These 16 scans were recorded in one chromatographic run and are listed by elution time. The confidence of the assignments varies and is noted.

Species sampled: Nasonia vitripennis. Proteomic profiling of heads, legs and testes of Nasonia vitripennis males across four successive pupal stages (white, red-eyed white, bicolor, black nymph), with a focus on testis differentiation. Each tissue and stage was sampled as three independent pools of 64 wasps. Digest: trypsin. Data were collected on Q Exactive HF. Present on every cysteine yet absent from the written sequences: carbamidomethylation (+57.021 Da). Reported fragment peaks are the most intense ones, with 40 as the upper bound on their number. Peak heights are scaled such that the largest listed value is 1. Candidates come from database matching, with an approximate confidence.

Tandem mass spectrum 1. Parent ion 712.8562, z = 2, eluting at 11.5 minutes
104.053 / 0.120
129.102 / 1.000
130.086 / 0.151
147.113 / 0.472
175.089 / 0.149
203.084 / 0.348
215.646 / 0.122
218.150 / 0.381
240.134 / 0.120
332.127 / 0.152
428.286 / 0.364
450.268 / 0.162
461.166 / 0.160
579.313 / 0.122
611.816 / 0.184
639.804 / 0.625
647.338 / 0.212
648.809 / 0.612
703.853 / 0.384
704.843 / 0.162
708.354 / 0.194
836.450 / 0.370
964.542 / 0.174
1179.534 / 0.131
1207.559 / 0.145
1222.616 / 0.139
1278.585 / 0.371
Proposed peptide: MAEEKKEEPLAK plus a sodium ion in place of a proton (+21.982 Da), site not determined (fairly high)
Source protein: Uncharacterized protein (A0A7M7IMA8)
Residues: 55-66
Measured neutral mass: 1423.698 Da
What each peak is: y1 (147.113); y2 (218.150); y4 (428.286); y5 (579.313); y6 (708.354); y7 (836.450); y8 (964.542); y10 (1222.616); y10++ (611.816); y11++ (647.338); b2 (203.084); b3 (332.127); b4 (461.166); b10 (1207.559); b11++ (639.804); y1-H2O (129.102); y1-NH3 (130.086); a2 (175.089); parent-H2O++ (703.853); imm. M (104.053)

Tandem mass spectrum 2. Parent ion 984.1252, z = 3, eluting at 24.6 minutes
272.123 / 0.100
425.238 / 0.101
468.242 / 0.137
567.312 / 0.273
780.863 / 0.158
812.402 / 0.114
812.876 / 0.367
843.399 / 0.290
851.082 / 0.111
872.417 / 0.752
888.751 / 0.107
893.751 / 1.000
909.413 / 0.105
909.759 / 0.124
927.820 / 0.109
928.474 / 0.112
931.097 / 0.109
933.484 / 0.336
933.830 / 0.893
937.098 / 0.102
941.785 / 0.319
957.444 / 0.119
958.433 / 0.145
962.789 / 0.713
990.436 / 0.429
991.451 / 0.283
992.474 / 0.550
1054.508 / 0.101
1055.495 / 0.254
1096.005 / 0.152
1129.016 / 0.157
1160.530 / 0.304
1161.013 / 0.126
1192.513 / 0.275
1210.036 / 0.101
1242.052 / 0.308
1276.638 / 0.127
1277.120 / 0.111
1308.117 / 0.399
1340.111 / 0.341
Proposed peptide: AAEPVVEM(ox)KPEEPKMEM(diox)PQKDEMTK (very low) or AAEPVVEM(ox)KPEEPKM(diox)EMPQKDEMTK (very low) or AAEPVVEM(ox)KPEEPKMEMPQKDEM(diox)TK (very low)
Measured neutral mass: 2949.354 Da
What each peak is (best match): y13++ (812.876); y16++ (990.436); y19++ (1192.513); y20++ (1242.052); y22++ (1340.111); y22+++ (893.751); b3 (272.123); b5 (468.242); b6 (567.312); b8 (843.399); y19-CH4SO++ (1160.530); y22-CH4SO++ (1308.117); parent-CH4SO+++ (962.789); int EPVV (425.238)

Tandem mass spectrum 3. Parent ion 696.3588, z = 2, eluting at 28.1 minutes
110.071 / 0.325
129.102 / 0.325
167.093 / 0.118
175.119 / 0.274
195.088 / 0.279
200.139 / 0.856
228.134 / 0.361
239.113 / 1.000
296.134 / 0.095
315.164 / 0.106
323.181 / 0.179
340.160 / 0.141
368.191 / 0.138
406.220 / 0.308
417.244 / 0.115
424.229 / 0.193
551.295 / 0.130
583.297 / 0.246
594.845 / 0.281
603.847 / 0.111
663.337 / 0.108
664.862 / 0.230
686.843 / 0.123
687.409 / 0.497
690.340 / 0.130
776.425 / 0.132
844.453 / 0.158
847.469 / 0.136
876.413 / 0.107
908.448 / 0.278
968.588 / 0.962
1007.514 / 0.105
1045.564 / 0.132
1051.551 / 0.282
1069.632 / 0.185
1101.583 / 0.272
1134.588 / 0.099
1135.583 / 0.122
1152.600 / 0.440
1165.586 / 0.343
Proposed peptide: THTGFAIAQTTSR picked at isotope +1 (high)
PTMs: none
Matched intensity: 33%
Source protein: Glucose-methanol-choline oxidoreductase N-terminal domain-containing protein (A0A7M7G9C6)
Residues: 235-247
Measured neutral mass: 1390.703 Da (M+1 peak)
What each peak is: y1 (175.119); y6 (663.337); y7 (776.425); y8 (847.469); y8++ (424.229); y10 (1051.551); y11 (1152.600); b2 (239.113); b3 (340.160); y11-H2O (1134.588); y11-NH3 (1135.583); parent-H2O++ (686.843); int HTG (296.134); imm. H (110.071)

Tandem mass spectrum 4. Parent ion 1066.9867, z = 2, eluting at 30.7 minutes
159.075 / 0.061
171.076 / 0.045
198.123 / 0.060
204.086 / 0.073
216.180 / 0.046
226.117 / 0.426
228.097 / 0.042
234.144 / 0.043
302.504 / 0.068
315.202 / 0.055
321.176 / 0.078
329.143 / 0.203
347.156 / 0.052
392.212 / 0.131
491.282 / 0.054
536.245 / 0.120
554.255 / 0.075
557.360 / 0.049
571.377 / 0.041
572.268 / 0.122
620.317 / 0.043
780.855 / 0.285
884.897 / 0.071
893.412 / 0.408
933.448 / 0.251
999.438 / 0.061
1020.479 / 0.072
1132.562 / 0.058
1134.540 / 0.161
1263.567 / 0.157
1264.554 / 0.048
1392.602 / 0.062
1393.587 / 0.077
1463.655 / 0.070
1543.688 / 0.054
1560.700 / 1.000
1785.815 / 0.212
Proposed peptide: SASTPQPAEENSPESEVASSK picked at isotope +1 (high)
PTMs: none
Matched intensity: 85%
Source protein: Uncharacterized protein (100680042, A0A7M7GB64)
Residues: 670-690
Measured neutral mass: 2131.959 Da (M+1 peak)
What each peak is: y2 (234.144); y3 (321.176); y4 (392.212); y5 (491.282); y6 (620.317); y9 (933.448); y10 (1020.479); y11 (1134.540); y12 (1263.567); y13 (1392.602); y14 (1463.655); y15 (1560.700); y15++ (780.855); y17 (1785.815); y17++ (893.412); b2 (159.075); b4 (347.156); b6 (572.268); y15-NH3 (1543.688); y17-NH3++ (884.897); b3-H2O (228.097); b4-H2O (329.143); b6-H2O (554.255); int PQ-CO (198.123); int PQ (226.117)

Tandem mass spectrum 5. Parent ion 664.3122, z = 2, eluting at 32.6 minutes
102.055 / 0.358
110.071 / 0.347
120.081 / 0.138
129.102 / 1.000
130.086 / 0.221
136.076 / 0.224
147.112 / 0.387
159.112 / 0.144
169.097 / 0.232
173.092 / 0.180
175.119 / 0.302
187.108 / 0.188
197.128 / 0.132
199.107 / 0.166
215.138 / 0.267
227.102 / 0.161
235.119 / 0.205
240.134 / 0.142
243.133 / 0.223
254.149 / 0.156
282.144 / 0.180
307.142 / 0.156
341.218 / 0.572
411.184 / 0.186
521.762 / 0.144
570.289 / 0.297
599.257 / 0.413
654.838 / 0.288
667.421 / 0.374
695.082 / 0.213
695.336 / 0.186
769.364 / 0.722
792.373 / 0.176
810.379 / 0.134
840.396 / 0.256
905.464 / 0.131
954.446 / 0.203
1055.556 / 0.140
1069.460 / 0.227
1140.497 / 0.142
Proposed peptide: VSADNAGIYTCR picked at isotope +1 (high)
PTMs: only the fixed ones
Matched intensity: 31%
Measured neutral mass: 1326.610 Da (M+1 peak)
What each peak is: y1 (175.119); y4 (599.257); y6 (769.364); y7 (840.396); y8 (954.446); y9 (1069.460); y10 (1140.497); b2 (187.108); b2-H2O (169.097); b3-H2O (240.134); a2 (159.112); imm. Y (136.076)

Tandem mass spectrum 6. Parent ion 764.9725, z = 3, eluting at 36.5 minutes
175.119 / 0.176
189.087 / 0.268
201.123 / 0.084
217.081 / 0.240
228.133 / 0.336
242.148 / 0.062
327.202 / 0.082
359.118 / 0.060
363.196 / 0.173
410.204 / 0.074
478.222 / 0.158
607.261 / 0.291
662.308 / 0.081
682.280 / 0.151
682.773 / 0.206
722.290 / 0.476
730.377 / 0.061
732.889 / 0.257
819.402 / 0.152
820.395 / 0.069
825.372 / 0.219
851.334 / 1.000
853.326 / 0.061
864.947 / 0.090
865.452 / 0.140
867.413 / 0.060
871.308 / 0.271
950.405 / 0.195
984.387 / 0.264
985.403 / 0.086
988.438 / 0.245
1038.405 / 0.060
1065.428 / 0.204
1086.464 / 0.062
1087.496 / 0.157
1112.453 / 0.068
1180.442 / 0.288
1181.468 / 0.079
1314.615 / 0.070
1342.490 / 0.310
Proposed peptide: SEDDTHADIQDDVEDEDSTR picked at isotope +1 (high)
PTMs: none
Matched intensity: 62%
Measured neutral mass: 2291.896 Da (M+1 peak)
What each peak is: y1 (175.119); y3 (363.196); y4 (478.222); y5 (607.261); y6 (722.290); y7 (851.334); y8 (950.405); y9 (1065.428); y10 (1180.442); y18++ (1038.405); b2 (217.081); b8 (871.308); b9 (984.387); b10 (1112.453); b12 (1342.490); a2 (189.087); int IQ (242.148); int QDD (359.118)

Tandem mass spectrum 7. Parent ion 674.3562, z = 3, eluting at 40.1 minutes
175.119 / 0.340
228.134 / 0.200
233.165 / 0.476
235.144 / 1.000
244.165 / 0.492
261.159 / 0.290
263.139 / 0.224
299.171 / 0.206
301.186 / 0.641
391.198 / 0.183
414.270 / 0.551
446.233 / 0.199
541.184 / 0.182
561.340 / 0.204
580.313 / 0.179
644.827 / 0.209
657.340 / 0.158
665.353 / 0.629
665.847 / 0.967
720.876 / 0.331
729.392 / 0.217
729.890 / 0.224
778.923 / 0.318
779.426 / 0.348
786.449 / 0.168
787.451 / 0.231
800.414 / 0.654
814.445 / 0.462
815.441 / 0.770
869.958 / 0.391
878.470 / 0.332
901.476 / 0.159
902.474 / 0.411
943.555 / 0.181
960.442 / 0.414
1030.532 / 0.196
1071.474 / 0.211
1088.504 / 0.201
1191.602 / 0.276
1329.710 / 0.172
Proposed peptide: YVQAVQSGELKGNQEVLR picked at isotope +3 (fairly high)
PTMs: none
Matched intensity: 44%
Source protein: COP9 signalosome complex subunit 6 (100122872, A0A7M7GBS3)
Residues: 275-292
Measured neutral mass: 2020.047 Da (M+3 peak)
What each peak is: y1 (175.119); y7 (815.441); y12 (1329.710); y12++ (665.353); y13++ (729.392); y14++ (778.923); y15++ (814.445); y16++ (878.470); b2 (263.139); b3 (391.198); y13-NH3++ (720.876); y16-NH3++ (869.958); a2 (235.144); int VQA (299.171); y13++ iso1 (729.890); y14++ iso1 (779.426)

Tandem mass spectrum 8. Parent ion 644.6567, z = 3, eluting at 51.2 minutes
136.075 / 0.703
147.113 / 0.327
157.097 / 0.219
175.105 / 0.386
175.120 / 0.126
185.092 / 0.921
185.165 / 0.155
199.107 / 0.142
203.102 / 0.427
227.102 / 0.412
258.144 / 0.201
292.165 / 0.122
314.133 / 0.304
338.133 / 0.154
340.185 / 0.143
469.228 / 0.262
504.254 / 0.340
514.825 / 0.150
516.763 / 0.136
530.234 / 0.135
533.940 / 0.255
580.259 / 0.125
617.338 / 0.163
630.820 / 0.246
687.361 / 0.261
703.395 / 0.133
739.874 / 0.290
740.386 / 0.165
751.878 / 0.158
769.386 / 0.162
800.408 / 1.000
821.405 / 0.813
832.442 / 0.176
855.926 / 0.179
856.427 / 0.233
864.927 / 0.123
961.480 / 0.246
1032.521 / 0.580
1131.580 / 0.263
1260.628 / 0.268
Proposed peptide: TTEPEIEVAEEAKEVEK picked at isotope +1 (high)
PTMs: none
Matched intensity: 67%
Source protein: Enolase-phosphatase E1 (A0A7M7Q3N3)
Residues: 536-552
Measured neutral mass: 1930.948 Da (M+1 peak)
What each peak is: y1 (147.113); y6 (703.395); y7 (832.442); y8 (961.480); y9 (1032.521); y9++ (516.763); y10 (1131.580); y11 (1260.628); y11++ (630.820); y12++ (687.361); y13++ (751.878); y14++ (800.408); y14+++ (533.940); y15++ (864.927); b2 (203.102); y2-H2O (258.144); y15-H2O++ (855.926); b2-H2O (185.092); b3-H2O (314.133); a2 (175.105); int EP-CO (199.107); int EP (227.102); int PEI (340.185); int EPEI (469.228); y15-H2O++ iso1 (856.427)

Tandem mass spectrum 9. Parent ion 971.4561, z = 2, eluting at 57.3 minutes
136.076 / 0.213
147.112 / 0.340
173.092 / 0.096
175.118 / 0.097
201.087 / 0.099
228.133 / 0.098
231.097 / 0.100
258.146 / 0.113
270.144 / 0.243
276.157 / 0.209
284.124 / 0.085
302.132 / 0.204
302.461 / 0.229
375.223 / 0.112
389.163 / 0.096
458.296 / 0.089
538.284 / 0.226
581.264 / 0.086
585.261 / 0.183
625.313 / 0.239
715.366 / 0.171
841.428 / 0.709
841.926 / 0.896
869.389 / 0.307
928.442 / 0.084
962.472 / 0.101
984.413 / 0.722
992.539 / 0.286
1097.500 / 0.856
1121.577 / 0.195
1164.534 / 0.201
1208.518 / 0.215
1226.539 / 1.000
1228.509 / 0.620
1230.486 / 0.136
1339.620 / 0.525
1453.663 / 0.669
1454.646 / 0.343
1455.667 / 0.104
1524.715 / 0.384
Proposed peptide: VSTEANLELDEDSYVEK picked at isotope +1 (high)
PTMs: none
Matched intensity: 64%
Source protein: Exosome RNA helicase MTR4 (100116475, A0A7M7G698)
Residues: 904-920
Measured neutral mass: 1940.898 Da (M+1 peak)
What each peak is: y1 (147.112); y2 (276.157); y3 (375.223); y4 (538.284); y5 (625.313); y7 (869.389); y8 (984.413); y9 (1097.500); y10 (1226.539); y11 (1339.620); y12 (1453.663); y13 (1524.715); b7 (715.366); y2-H2O (258.146); y10-H2O (1208.518); b3-H2O (270.144); b6-NH3 (585.261); int EA-CO (173.092); int EA (201.087); int NL (228.133); int TE (231.097); int TEA-H2O (284.124); int TEA (302.132); int STEA (389.163); imm. Y (136.076)

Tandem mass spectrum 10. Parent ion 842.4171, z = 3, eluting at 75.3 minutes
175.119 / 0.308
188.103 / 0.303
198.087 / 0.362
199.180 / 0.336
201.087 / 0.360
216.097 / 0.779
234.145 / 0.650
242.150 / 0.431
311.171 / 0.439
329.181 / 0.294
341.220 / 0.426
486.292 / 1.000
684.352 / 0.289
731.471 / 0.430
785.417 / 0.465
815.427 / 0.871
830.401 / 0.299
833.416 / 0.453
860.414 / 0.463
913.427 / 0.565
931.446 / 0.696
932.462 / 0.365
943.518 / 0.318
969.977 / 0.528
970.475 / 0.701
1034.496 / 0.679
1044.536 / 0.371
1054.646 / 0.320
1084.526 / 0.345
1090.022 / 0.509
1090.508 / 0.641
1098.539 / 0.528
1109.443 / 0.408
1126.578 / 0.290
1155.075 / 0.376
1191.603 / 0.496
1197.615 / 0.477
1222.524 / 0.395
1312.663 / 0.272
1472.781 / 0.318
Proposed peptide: NTIQELCSLNNMYKPTRDDVI picked at isotope +1 (fairly high)
PTMs: only the fixed ones
Matched intensity: 42%
Measured neutral mass: 2524.229 Da (M+1 peak)
What each peak is: y7 (815.427); y8 (943.518); y14++ (833.416); y15++ (913.427); y16++ (969.977); y17++ (1034.496); y18++ (1098.539); y19++ (1155.075); b2 (216.097); b3 (329.181); b18++ (1090.022); b2-H2O (198.087); b3-H2O (311.171); a2 (188.103); y16++ iso1 (970.475)

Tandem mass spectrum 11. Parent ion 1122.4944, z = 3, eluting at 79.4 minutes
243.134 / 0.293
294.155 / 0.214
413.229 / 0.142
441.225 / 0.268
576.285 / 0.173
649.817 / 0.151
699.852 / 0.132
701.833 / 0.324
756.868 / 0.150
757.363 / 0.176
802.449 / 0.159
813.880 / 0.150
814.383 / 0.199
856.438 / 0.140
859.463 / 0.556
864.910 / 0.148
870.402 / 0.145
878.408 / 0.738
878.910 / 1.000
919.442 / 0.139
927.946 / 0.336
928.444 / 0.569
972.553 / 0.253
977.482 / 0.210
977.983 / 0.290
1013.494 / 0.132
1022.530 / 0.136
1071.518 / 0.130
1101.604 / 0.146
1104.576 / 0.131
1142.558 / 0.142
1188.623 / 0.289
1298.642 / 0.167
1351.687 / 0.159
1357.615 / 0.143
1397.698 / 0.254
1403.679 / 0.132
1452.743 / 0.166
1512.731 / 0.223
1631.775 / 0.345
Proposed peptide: VGHFPFTHVEFVDNEVVANEDCDDNSQEI picked at isotope +3 (medium)
Measured neutral mass: 3364.461 Da (M+3 peak)
What each peak is: b3 (294.155); b4 (441.225); b9 (1022.530); b10++ (576.285); b11 (1298.642); b11++ (649.817); b12 (1397.698); b13 (1512.731); b13++ (756.868); b14++ (813.880); b15++ (878.408); b16++ (927.946); b17++ (977.482); y2-H2O (243.134); b16-NH3++ (919.442); a4 (413.229); b13++ iso1 (757.363); b14++ iso1 (814.383); b15++ iso1 (878.910); b16++ iso1 (928.444); b17++ iso1 (977.983)

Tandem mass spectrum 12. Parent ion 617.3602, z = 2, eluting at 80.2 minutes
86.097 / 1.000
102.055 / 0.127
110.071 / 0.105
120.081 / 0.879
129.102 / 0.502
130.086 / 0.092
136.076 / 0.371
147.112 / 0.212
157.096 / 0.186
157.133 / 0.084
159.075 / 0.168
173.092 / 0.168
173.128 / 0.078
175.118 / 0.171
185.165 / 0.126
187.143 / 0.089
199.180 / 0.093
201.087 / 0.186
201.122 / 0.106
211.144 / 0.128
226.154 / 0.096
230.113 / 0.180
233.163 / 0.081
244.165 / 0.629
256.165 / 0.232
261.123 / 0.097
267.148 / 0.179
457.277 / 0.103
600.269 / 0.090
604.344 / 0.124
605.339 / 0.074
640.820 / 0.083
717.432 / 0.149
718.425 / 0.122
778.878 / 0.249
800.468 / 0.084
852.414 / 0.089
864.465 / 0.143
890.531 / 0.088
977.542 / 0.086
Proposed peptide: GVVLM(ox)LFGGVPK picked at isotope +1 (high)
PTMs: oxidation on M5
Matched intensity: 58%
Source protein: DNA replication licensing factor MCM6 (A0A7M7GD68)
Residues: 359-370
Measured neutral mass: 1232.706 Da (M+1 peak)
What each peak is: y1 (147.112); y2 (244.165); y5 (457.277); y6 (604.344); y7 (717.432); y8 (864.465); y9 (977.542); b2 (157.096); b3 (256.165); y1-NH3 (130.086); y2-H2O (226.154); y8-CH4SO (800.468); a2 (129.102); imm. L/I (86.097); imm. F (120.081)

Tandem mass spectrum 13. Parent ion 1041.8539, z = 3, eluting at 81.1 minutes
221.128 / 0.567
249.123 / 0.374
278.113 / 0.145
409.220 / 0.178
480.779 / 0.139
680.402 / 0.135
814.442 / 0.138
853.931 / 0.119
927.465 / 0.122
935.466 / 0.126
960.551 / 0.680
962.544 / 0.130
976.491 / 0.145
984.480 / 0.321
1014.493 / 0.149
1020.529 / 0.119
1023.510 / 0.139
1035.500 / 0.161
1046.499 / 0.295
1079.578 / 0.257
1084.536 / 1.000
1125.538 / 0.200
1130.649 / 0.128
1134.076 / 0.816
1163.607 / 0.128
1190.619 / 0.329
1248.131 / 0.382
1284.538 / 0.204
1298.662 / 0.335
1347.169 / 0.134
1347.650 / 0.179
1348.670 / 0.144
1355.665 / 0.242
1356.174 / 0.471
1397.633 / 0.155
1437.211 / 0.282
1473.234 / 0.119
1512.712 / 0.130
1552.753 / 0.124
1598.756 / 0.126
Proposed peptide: TFYNTDIVSLNFSNTRPSAELINDYAR picked at isotope +2 (fairly high)
PTMs: none
Matched intensity: 64%
Source protein: Serpin domain-containing protein (A0A7M7H4H3)
Residues: 144-170
Measured neutral mass: 3122.540 Da (M+2 peak)
What each peak is: y3 (409.220); y15++ (853.931); y16++ (927.465); y17++ (984.480); y19++ (1084.536); y20++ (1134.076); y21++ (1190.619); y22++ (1248.131); y23++ (1298.662); y24++ (1355.665); y25++ (1437.211); b2 (249.123); y8-NH3 (976.491); y24-NH3++ (1347.169); b14-H2O (1598.756); b24-NH3++ (1348.670); a2 (221.128); parent-NH3+++ (1035.500); int YN (278.113); y24++ iso1 (1356.174)

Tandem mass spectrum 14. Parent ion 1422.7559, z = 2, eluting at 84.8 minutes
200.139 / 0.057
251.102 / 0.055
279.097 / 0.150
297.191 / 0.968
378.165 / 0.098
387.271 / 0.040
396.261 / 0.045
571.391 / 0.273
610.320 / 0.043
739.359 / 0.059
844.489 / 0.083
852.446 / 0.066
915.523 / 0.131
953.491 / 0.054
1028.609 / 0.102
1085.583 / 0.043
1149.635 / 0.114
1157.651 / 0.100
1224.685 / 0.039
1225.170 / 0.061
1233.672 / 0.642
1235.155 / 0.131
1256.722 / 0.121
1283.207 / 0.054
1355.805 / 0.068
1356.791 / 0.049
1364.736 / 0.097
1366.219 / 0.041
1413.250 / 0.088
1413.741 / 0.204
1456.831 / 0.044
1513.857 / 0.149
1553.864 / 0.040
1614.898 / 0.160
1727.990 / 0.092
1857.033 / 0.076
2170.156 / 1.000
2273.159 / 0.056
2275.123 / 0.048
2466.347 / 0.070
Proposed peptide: DYVPAKPSEELTGTVVEIASADAIIVR picked at isotope +1 (high)
PTMs: none
Matched intensity: 89%
Measured neutral mass: 2843.497 Da (M+1 peak)
What each peak is: y3 (387.271); y5 (571.391); y8 (844.489); y9 (915.523); y10 (1028.609); y11 (1157.651); y12 (1256.722); y14 (1456.831); y15 (1513.857); y16 (1614.898); y17 (1727.990); y18 (1857.033); y21 (2170.156); y21++ (1085.583); y22++ (1149.635); y24 (2466.347); y24++ (1233.672); y25++ (1283.207); y26++ (1364.736); b2 (279.097); b3 (378.165); y24-NH3++ (1225.170); a2 (251.102); parent-H2O++ (1413.250); parent-NH3++ (1413.741); int AK (200.139); int PAK (297.191); int VPAK (396.261); int PAKPSE (610.320)

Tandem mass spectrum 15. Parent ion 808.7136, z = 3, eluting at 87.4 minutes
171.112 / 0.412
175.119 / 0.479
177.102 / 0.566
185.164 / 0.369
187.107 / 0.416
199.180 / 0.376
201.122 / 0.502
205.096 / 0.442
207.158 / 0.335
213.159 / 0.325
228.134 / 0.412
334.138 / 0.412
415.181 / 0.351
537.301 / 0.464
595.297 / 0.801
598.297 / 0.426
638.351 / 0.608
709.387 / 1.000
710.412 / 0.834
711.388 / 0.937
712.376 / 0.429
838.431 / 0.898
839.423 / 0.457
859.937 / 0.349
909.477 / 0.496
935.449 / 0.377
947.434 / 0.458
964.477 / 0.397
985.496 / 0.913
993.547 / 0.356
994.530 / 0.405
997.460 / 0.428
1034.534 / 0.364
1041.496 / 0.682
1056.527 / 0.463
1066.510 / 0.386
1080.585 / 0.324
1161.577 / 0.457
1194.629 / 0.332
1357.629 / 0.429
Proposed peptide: GIEDLDFYIGDEAFEATGYAVK picked at isotope +1 (fairly high)
PTMs: none
Matched intensity: 30%
Source protein: Actin-related protein 3 (100124233, A0A7M7HC94)
Residues: 53-74
Measured neutral mass: 2423.119 Da (M+1 peak)
What each peak is: y5 (537.301); y6 (638.351); y7 (709.387); y8 (838.431); y9 (985.496); y10 (1056.527); y13 (1357.629); b2 (171.112); b4 (415.181); b9 (1066.510)

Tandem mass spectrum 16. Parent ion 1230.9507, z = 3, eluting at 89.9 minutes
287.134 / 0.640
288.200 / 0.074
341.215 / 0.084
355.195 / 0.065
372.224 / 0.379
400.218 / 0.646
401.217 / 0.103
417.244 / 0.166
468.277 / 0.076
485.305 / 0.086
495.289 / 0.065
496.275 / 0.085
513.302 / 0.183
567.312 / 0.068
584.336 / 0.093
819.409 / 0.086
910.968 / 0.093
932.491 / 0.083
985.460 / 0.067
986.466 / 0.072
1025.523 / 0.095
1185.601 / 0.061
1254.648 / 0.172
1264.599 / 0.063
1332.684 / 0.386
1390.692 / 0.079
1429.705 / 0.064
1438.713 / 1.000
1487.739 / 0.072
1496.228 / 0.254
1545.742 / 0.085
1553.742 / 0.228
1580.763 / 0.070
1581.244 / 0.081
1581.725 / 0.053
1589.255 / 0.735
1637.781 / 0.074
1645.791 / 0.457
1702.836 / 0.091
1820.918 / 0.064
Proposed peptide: TANIIADDPDGVSCLVIDRETFNQLISSLDEIR picked at isotope +1 (fairly high)
PTMs: only the fixed ones
Matched intensity: 87%
Measured neutral mass: 3689.830 Da (M+1 peak)
What each peak is: y2 (288.200); y3 (417.244); y7 (819.409); y8 (932.491); y15 (1820.918); y15++ (910.968); y21++ (1254.648); y23++ (1332.684); y25++ (1438.713); y26++ (1496.228); y27++ (1553.742); y28++ (1589.255); y29++ (1645.791); b3 (287.134); b4 (400.218); b5 (513.302); b6 (584.336); y7-H2O++ (401.217); y25-H2O++ (1429.705); y26-NH3++ (1487.739); y28-NH3++ (1580.763); b5-H2O (495.289); b5-NH3 (496.275); b6-NH3 (567.312); a4 (372.224); a5 (485.305); int NII (341.215)